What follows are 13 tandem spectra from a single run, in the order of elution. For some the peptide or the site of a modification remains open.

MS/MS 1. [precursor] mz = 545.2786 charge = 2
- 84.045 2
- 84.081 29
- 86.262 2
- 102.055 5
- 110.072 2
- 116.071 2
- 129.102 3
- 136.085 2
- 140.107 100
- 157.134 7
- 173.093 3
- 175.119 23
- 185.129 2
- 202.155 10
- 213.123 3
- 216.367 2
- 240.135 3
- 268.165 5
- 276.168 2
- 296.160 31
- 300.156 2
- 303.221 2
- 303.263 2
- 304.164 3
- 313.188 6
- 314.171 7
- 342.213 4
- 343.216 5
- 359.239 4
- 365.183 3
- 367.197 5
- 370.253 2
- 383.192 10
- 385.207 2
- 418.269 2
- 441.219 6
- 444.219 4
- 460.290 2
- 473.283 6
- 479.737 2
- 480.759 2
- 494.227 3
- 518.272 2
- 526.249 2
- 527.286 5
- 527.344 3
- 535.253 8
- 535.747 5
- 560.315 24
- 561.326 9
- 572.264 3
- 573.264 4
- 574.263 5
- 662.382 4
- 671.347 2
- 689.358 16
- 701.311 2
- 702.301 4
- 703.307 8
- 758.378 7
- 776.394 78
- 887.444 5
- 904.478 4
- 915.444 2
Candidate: EK[+56.0262]SESNK[+56.0262]R
Posterior probability: 0.90
Intensity explained: 43%
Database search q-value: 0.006
Residues whose order the peaks leave open: none
Peak identities: 776.394 [y6]; 296.160 [b2-H2O]; 560.315 [y4]; 175.119 [y1]; 689.358 [y5]; 383.192 [b3-H2O]; 314.171 [b2]; 758.378 [y6-H2O]; 473.283 [y3]; 102.055 [a1]; 887.444 [a7]; 359.239 [y2]; 342.213 [y2-NH3]; 671.347 [y5-H2O]; 84.045 [immonium E-H2O]; 480.759 [y7 2+]; 915.444 [b7]

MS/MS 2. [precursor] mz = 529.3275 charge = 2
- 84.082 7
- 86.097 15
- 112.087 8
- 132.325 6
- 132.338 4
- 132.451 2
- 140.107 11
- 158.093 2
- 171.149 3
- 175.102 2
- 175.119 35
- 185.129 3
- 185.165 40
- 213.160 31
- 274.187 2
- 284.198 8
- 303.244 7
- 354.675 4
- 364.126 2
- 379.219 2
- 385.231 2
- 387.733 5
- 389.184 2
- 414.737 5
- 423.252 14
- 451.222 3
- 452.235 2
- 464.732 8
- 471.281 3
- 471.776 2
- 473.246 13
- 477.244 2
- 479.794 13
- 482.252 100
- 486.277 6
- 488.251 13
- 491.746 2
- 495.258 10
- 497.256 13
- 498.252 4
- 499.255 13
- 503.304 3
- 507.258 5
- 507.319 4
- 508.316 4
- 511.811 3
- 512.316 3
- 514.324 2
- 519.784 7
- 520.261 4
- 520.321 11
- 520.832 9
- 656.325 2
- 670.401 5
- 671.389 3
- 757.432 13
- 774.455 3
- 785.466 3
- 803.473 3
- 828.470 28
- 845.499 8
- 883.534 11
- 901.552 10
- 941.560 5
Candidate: VLASK[+56.0262]TARR
Posterior probability: 0.90
Intensity explained: 48%
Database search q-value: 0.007
Residues whose order the peaks leave open: S4-K5, T6-R8
Peak identities: 185.165 [a2]; 175.119 [y1]; 213.160 [b2]; 828.470 [y7-NH3]; 86.097 [immonium L/I]; 423.252 [y7 2+]; 479.794 [y8 2+]; 757.432 [y6-NH3]; 520.321 [p-H2O 2+]; 883.534 [b8]; 284.198 [b3]; 845.499 [y7]; 112.087 [immonium R-NH3]; 486.277 [y4-NH3]; 387.733 [y6 2+]; 670.401 [y5-NH3]; 941.560 [y8-NH3]; 414.737 [y7-NH3 2+]; 471.281 [y8-NH3 2+]; 503.304 [y4]; 774.455 [y6]; 185.129 [internal-LA]; 158.093 [y1-NH3]; 379.219 [y6-NH3 2+]; 385.231 [y3-NH3]

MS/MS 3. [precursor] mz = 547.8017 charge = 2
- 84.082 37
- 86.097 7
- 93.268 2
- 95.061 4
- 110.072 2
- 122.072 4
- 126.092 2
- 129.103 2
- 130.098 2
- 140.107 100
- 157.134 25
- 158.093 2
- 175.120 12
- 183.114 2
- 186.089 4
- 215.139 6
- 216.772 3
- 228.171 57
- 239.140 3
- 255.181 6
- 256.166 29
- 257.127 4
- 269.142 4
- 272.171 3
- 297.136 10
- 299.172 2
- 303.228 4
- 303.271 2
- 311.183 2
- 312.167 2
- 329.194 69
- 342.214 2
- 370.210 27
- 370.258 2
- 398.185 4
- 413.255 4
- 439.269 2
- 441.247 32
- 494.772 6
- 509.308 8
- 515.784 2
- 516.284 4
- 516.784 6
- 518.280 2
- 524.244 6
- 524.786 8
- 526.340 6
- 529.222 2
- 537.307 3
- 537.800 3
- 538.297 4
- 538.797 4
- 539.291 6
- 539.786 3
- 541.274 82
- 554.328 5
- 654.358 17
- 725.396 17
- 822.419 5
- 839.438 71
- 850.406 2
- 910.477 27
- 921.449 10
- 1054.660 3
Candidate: K[+56.0262]ANAIPDGPR
Posterior probability: 0.80
Other contenders: [+56.0262]-KANAIPDGPR [0.10]
Peak identities, taking the likeliest candidate: 541.274 [y5]; 839.438 [y8]; 329.194 [y3]; 228.171 [a2]; 441.247 [b4]; 256.166 [b2]; 370.210 [b3]; 910.477 [y9]; 157.134 [a1]; 725.396 [y7]; 654.358 [y6]; 175.120 [y1]; 86.097 [immonium L/I]; 524.244 [y5-NH3]; 539.291 [p-NH3 2+]; 554.328 [b5]; 822.419 [y8-NH3]; 538.797 [p-H2O 2+]; 413.255 [a4]; 186.089 [internal-AN]; 257.127 [internal-ANA]; 239.140 [b2-NH3]; 272.171 [y2]; 537.307 [b5-NH3]; 312.167 [y3-NH3]; 158.093 [y1-NH3]; 342.214 [a3]; 311.183 [y3-H2O]; 299.172 [internal-NAI]

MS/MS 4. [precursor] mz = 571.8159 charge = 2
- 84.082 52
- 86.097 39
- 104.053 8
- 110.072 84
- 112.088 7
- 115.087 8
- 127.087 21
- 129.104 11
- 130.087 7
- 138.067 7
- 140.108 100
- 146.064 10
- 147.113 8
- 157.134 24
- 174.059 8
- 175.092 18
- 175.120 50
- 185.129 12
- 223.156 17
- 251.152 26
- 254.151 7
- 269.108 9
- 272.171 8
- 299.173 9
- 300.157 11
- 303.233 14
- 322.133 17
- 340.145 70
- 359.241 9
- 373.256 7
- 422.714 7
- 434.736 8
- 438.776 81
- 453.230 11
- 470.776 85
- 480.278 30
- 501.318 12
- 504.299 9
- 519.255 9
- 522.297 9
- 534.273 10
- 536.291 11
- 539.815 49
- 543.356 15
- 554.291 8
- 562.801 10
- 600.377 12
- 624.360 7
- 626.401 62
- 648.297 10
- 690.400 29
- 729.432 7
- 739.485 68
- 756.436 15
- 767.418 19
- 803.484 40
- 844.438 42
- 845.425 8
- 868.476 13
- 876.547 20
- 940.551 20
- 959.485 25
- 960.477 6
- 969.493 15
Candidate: AMHLM[+15.9949]K[+56.0262]K[+56.0262]R
Posterior probability: 0.90
Intensity explained: 54%
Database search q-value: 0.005
Residues whose order the peaks leave open: M5-K6
Peak identities: 470.776 [y6 2+]; 110.072 [immonium H]; 438.776 [y6-CH4SO 2+]; 340.145 [b3]; 739.485 [y5-CH4SO]; 626.401 [y4-CH4SO]; 175.120 [y1]; 539.815 [p-CH4SO 2+]; 803.484 [y5]; 86.097 [immonium L/I]; 690.400 [y4]; 876.547 [y6-CH4SO]; 940.551 [y6]; 175.092 [a2]; 322.133 [b3-H2O]; 453.230 [b4]; 536.291 [y7 2+]; 359.241 [y2]; 504.299 [y7-CH4SO 2+]; 104.053 [immonium M]; 112.088 [immonium R-NH3]

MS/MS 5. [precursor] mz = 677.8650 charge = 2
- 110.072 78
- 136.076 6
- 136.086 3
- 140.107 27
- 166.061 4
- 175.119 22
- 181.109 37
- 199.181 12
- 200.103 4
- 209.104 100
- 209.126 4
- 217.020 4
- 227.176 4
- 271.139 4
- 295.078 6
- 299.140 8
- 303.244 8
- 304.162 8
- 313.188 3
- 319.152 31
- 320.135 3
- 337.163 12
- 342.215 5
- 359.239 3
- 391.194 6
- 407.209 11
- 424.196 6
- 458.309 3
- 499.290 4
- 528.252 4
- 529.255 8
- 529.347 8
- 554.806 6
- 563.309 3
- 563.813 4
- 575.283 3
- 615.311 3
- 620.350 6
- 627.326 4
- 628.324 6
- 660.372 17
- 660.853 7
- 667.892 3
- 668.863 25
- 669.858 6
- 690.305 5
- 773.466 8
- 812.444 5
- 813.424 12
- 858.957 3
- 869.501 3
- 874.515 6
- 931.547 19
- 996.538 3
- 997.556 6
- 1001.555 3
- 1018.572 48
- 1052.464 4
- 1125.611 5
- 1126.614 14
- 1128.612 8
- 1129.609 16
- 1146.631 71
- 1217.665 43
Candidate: HAQSGTIMAVK[+56.0262]R
Posterior probability: 0.90
Intensity explained: 68%
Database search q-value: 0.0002
Residues whose order the peaks leave open: I7-M8
Peak identities: 209.104 [b2]; 110.072 [immonium H]; 1146.631 [y10]; 1018.572 [y9]; 1217.665 [y11]; 181.109 [a2]; 319.152 [b3-H2O]; 668.863 [p-H2O 2+]; 175.119 [y1]; 931.547 [y8]; 1129.609 [y10-NH3]; 337.163 [b3]; 529.347 [y4]; 773.466 [y6]; 1128.612 [y10-H2O]; 874.515 [y7]; 424.196 [b4]; 342.215 [y2-NH3]; 200.103 [internal-AQ]; 359.239 [y2]; 458.309 [y3]; 1001.555 [y9-NH3]; 320.135 [b3-NH3]

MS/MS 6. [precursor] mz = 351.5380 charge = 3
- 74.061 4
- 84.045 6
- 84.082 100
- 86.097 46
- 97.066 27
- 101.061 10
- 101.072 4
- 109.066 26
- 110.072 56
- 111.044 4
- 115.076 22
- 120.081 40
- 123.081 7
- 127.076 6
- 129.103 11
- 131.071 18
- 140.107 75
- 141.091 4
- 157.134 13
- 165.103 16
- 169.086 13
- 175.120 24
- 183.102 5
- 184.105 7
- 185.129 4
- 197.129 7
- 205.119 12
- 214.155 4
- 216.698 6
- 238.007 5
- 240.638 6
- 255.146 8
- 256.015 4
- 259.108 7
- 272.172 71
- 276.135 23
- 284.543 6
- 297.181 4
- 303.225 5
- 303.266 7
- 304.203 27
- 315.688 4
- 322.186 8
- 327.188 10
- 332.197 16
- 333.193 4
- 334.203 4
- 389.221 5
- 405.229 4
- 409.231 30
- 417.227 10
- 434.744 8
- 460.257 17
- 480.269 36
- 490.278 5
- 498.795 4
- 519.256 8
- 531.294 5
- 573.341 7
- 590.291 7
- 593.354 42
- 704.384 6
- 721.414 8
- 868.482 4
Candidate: K[+56.0262]FQLAHPR
Posterior probability: 0.85
Intensity explained: 53%
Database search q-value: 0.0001
Residues whose order the peaks leave open: none
Peak identities: 272.172 [y2]; 110.072 [immonium H]; 86.097 [immonium L/I]; 593.354 [y5]; 120.081 [immonium F]; 480.269 [y4]; 409.231 [y3]; 304.203 [a2]; 175.120 [y1]; 276.135 [internal-FQ]; 460.257 [b3]; 332.197 [b2]; 157.134 [a1]; 205.119 [y3 2+]; 434.744 [y7 2+]; 322.186 [internal-LAH]; 255.146 [y2-NH3]; 721.414 [y6]; 573.341 [b4]; 704.384 [y6-NH3]; 84.045 [immonium Q-NH3]; 240.638 [y4 2+]; 389.221 [internal-FQL]; 101.072 [immonium Q]; 185.129 [internal-LA]; 868.482 [y7]; 297.181 [y5 2+]

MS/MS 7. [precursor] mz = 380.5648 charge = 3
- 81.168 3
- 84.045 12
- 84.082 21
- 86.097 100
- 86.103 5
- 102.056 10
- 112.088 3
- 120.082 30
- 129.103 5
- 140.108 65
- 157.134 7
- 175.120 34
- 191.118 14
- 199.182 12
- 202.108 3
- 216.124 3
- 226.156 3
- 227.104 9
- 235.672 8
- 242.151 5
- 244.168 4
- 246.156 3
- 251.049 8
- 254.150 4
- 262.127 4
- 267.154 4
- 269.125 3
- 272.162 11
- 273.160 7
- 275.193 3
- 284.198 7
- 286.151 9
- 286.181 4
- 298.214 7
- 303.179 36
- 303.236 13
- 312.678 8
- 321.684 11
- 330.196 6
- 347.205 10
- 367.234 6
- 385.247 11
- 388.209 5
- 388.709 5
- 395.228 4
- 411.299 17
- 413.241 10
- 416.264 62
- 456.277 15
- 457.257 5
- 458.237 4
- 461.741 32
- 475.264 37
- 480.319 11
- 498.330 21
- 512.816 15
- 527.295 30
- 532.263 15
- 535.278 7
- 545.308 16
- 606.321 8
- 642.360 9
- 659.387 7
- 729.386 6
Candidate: ILK[+56.0262]SPEIQR
Posterior probability: 0.90
Intensity explained: 54%
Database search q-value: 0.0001
Residues whose order the peaks leave open: none
Peak identities: 86.097 [immonium L/I]; 416.264 [y3]; 303.179 [y2]; 175.120 [y1]; 527.295 [y4-H2O]; 498.330 [b4]; 411.299 [b3]; 545.308 [y4]; 199.182 [a2]; 84.045 [immonium E-H2O]; 321.684 [y5 2+]; 385.247 [internal-LK[+56.0262]S]; 272.162 [internal-K[+56.0262]S]; 480.319 [b4-H2O]; 102.056 [immonium E]; 286.151 [y2-NH3]; 642.360 [y5]; 227.104 [internal-PE]; 312.678 [y5-H2O 2+]; 273.160 [y4 2+]; 298.214 [internal-LK[+56.0262]]; 367.234 [internal-LK[+56.0262]S-H2O]; 729.386 [y6]; 242.151 [internal-IQ]; 457.257 [y7 2+]; 254.150 [internal-K[+56.0262]S-H2O]; 244.168 [internal-K[+56.0262]S-CO]; 112.088 [immonium R-NH3]

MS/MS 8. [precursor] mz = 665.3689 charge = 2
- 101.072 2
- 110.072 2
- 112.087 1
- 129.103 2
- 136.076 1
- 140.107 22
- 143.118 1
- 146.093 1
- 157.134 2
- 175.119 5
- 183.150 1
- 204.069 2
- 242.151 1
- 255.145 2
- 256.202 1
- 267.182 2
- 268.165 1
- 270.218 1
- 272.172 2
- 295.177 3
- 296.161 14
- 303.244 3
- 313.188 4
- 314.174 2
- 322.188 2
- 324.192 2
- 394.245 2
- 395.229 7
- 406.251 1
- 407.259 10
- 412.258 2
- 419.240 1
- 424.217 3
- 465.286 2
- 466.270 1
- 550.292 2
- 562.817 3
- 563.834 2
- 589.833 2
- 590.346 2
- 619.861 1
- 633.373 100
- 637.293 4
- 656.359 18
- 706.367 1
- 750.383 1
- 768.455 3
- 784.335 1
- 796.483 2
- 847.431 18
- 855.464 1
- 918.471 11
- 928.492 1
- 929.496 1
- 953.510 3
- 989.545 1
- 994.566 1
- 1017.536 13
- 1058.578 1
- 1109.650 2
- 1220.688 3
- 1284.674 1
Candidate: QK[+56.0262]VAPLGEEFR
Posterior probability: 0.90
Intensity explained: 37%
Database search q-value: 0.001
Residues whose order the peaks leave open: Q1-K2, G7-E9
Peak identities: 847.431 [y7]; 656.359 [p-H2O 2+]; 296.161 [b2-NH3]; 1017.536 [y9]; 918.471 [y8]; 395.229 [b3-NH3]; 175.119 [y1]; 313.188 [b2]; 637.293 [y5]; 424.217 [y7 2+]; 295.177 [b2-H2O]; 322.188 [y2]; 465.286 [b4-H2O]; 412.258 [b3]; 394.245 [b3-H2O]; 101.072 [a1]; 466.270 [b4-NH3]; 750.383 [y6]; 268.165 [internal-VAP]; 112.087 [immonium R-NH3]

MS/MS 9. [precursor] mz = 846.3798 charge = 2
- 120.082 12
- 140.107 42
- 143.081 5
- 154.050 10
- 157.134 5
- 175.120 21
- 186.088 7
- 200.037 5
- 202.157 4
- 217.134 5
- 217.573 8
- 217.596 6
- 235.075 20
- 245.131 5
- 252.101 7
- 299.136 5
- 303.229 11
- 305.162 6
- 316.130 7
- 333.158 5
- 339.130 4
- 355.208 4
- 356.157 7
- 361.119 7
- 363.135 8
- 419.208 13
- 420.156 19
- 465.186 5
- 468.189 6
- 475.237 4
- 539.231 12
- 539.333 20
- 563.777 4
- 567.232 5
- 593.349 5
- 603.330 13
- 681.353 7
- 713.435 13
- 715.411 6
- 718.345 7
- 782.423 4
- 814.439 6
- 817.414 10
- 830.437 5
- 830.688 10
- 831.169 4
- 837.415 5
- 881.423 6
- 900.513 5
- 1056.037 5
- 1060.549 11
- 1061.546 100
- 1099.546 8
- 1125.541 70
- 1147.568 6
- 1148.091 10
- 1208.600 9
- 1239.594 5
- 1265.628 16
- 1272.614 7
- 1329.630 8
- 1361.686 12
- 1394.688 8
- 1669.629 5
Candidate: SM[+15.9949]QGFPFYDK[+72.0211]PMR
Posterior probability: 0.45
Peak identities: 1125.541 [y8]; 175.120 [y1]; 235.075 [b2]; 420.156 [b4]; 603.330 [y4]; 120.082 [immonium F]; 363.135 [b3]; 1329.630 [y10]; 356.157 [b4-CH4SO]; 1272.614 [y9]; 881.423 [y6]; 299.136 [b3-CH4SO]; 333.158 [internal-QGF]

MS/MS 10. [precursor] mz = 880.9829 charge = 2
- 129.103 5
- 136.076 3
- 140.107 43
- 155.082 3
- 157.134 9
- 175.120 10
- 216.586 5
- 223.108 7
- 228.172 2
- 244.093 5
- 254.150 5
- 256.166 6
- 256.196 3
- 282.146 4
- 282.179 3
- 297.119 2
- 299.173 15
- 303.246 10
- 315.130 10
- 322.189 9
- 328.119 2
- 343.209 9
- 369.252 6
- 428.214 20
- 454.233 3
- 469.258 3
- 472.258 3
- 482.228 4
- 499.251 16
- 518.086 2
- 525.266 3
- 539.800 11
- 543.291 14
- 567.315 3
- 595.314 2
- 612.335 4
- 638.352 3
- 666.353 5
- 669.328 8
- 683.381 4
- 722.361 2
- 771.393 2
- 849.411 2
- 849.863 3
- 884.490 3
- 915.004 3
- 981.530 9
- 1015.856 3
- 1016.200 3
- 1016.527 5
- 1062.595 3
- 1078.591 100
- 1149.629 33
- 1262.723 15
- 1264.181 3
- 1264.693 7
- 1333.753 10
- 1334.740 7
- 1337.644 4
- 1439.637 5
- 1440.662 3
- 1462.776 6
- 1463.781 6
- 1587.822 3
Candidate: K[+56.0262]NEALAPPLLDAEPAR
Posterior probability: 0.90
Intensity explained: 65%
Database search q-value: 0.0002
Residues whose order the peaks leave open: K1-N2, L10-D11, P14-A15
Peak identities: 1078.591 [y10]; 1149.629 [y11]; 428.214 [b3]; 499.251 [b4]; 299.173 [b2]; 1262.723 [y12]; 543.291 [y5]; 539.800 [y10 2+]; 175.120 [y1]; 315.130 [internal-NEA]; 1333.753 [y13]; 343.209 [y3]; 157.134 [a1]; 981.530 [y9]; 256.166 [internal-ALA]; 1463.781 [y14 isotope]; 1462.776 [y14]; 244.093 [internal-NE]; 666.353 [b6-NH3]; 282.146 [b2-NH3]; 612.335 [b5]; 683.381 [b6]; 482.228 [b4-NH3]; 884.490 [y8]; 472.258 [y4]; 454.233 [y4-H2O]; 771.393 [y7]; 595.314 [b5-NH3]; 297.119 [internal-NEA-H2O]

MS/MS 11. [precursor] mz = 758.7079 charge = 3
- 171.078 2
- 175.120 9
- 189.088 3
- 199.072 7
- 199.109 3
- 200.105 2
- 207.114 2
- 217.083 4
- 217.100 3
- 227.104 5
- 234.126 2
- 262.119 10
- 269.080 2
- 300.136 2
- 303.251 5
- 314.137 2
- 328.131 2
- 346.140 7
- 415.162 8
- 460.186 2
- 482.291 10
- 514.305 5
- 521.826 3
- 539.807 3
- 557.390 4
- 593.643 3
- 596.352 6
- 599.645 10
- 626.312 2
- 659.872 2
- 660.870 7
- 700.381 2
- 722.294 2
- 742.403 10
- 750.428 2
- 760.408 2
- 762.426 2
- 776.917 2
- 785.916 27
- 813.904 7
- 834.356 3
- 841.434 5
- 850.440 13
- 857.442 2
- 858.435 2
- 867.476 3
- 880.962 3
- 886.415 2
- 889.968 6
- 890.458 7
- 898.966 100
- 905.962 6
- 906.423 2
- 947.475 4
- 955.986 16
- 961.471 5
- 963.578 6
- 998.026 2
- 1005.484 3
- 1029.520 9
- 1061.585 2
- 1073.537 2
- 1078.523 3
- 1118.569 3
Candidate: ESFNPESYELDK[+56.0262]SFRLTR
Posterior probability: 0.90
Intensity explained: 72%
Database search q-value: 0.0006
Residues whose order the peaks leave open: E1-S2, K12-T17
Peak identities: 898.966 [y14 2+]; 785.916 [y12 2+]; 955.986 [y15 2+]; 850.440 [y13 2+]; 742.403 [y11 2+]; 262.119 [internal-FN]; 482.291 [y7 2+]; 175.120 [y1]; 1029.520 [y16 2+]; 660.870 [y10 2+]; 890.458 [y14-NH3 2+]; 199.072 [b2-H2O]; 346.140 [b3-H2O]; 963.578 [y7]; 889.968 [y14-H2O 2+]; 596.352 [y9 2+]; 841.434 [y13-H2O 2+]; 227.104 [internal-PE]; 947.475 [y15-NH3 2+]; 217.083 [b2]; 199.109 [internal-PE-CO]; 189.088 [a2]; 539.807 [y8 2+]; 314.137 [internal-PES]; 762.426 [y6-NH3]; 460.186 [b4-H2O]; 1061.585 [y8-NH3]; 234.126 [internal-FN-CO]; 776.917 [y12-H2O 2+]

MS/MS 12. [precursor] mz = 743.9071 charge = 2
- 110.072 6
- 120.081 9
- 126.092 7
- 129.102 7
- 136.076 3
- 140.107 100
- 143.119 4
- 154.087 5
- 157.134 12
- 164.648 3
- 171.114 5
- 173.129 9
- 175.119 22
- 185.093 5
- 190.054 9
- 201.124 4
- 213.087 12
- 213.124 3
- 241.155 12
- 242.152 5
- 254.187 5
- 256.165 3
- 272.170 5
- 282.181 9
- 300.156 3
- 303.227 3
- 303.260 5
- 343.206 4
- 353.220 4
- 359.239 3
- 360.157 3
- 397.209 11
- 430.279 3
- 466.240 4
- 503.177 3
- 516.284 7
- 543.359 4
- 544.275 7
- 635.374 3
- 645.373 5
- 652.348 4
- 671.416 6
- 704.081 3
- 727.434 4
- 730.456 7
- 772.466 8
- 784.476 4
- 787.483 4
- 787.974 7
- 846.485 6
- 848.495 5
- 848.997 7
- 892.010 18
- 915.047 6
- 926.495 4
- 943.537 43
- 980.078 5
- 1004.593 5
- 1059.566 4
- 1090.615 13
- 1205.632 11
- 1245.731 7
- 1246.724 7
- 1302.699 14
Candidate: K[+56.0262]PDFPSWLVVSR
Posterior probability: 0.90
Intensity explained: 30%
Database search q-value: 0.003
Residues whose order the peaks leave open: K1-P2, S6-S11
Peak identities: 943.537 [y8]; 175.119 [y1]; 1090.615 [y9]; 157.134 [a1]; 397.209 [b3]; 1205.632 [y10]; 282.181 [b2]; 120.081 [immonium F]; 544.275 [b4]; 516.284 [a4]; 846.485 [y7]; 254.187 [a2]; 343.206 [y3-H2O]; 360.157 [internal-PDF]

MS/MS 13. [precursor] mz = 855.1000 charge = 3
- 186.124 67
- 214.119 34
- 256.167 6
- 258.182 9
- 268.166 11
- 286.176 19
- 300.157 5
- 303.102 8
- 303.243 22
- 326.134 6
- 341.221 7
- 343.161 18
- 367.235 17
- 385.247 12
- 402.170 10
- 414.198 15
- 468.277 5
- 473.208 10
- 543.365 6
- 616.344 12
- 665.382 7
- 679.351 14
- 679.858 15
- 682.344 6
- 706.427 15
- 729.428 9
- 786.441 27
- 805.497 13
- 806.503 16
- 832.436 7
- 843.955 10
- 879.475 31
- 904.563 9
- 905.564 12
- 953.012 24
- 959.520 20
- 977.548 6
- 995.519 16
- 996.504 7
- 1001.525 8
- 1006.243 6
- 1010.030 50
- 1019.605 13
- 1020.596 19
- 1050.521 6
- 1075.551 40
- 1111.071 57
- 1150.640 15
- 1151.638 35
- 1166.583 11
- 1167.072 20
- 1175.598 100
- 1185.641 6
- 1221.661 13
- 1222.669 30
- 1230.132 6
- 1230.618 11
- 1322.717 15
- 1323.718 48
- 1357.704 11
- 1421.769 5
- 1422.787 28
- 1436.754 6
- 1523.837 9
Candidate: NVEAMNFADIERTITELGEK[+56.0262]AR
Posterior probability: 0.75
Peak identities: 1175.598 [y20 2+]; 186.124 [a2]; 1111.071 [y19 2+]; 1010.030 [y17 2+]; 1075.551 [y18 2+]; 214.119 [b2]; 879.475 [y15 2+]; 786.441 [y13 2+]; 953.012 [y16 2+]; 1167.072 [y20-NH3 2+]; 959.520 [y8]; 343.161 [b3]; 414.198 [b4]; 616.344 [y5]; 1166.583 [y20-H2O 2+]; 843.955 [y14 2+]; 729.428 [y6]; 1001.525 [y17-NH3 2+]; 665.382 [y11 2+]; 256.167 [internal-K[+56.0262]A]; 326.134 [b3-NH3]; 300.157 [internal-VEA]

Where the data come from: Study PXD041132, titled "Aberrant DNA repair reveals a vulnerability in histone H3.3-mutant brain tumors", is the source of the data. The sample under study is from Homo sapiens. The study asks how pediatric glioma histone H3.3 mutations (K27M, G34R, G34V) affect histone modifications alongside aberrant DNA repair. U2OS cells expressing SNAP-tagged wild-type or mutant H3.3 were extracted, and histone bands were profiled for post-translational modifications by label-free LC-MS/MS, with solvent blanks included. Sample conditions: strain: U2OS; material: cells (histone gel bands from total extract). Proteins were digested with trypsin. How were the spectra acquired? On Q Exactive HF, using HCD.